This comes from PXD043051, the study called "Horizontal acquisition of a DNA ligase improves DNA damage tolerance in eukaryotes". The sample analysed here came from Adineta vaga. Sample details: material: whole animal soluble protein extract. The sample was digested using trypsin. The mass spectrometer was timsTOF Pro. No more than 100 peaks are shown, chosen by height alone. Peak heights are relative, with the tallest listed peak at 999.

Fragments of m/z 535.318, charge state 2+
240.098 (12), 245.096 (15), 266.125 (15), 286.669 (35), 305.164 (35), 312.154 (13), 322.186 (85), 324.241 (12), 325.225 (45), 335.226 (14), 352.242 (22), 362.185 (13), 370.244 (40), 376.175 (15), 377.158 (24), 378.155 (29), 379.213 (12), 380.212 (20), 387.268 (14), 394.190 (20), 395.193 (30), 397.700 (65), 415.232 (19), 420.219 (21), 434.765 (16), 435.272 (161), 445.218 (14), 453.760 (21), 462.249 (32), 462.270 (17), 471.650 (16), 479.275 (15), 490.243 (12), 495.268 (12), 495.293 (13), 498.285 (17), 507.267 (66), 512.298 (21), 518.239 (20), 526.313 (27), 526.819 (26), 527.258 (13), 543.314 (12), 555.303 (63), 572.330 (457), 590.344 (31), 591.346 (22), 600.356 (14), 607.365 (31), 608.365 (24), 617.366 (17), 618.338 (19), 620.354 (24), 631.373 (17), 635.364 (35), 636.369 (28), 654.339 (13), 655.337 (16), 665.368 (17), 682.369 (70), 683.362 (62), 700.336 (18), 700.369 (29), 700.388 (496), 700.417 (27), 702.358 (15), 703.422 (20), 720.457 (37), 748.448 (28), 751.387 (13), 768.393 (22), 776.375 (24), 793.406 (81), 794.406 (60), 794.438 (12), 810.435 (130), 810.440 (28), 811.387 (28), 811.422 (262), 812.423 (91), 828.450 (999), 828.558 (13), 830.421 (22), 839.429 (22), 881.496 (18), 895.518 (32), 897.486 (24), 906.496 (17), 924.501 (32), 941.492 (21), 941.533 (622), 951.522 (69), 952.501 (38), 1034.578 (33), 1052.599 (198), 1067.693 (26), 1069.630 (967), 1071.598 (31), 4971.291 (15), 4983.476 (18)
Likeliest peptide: KIQQHLFR
Confidence: high
Other candidates: none found
Modifications: none | Chemical formula: C49H80N16O11 | Explained intensity: 71% | Backbone bonds with an ion: 7 of 7 | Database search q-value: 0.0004 | Measured neutral mass: 1068.621 Da | Residues the ladder does not order: none
Annotated peaks: 266.125 int. QH, 286.669 y4++, 305.164 y2-NH3, 322.186 y2, 370.244 b3, 379.213 int. QHL, 435.272 y3, 507.267 int. IQQH, 526.313 prec-H2O++, 526.819 prec-H2O++ isotope, 555.303 y4-NH3, 572.330 y4, 607.365 a5, 608.365 a5 isotope, 618.338 b5-NH3, 635.364 b5, 636.369 b5 isotope, 683.362 y5-NH3, 700.388 y5, 720.457 a6, 748.448 b6, 811.422 y6-NH3, 812.423 y6-NH3 isotope, 828.450 y6, 895.518 b7, 924.501 y7-NH3, 941.533 y7, 1069.630 prec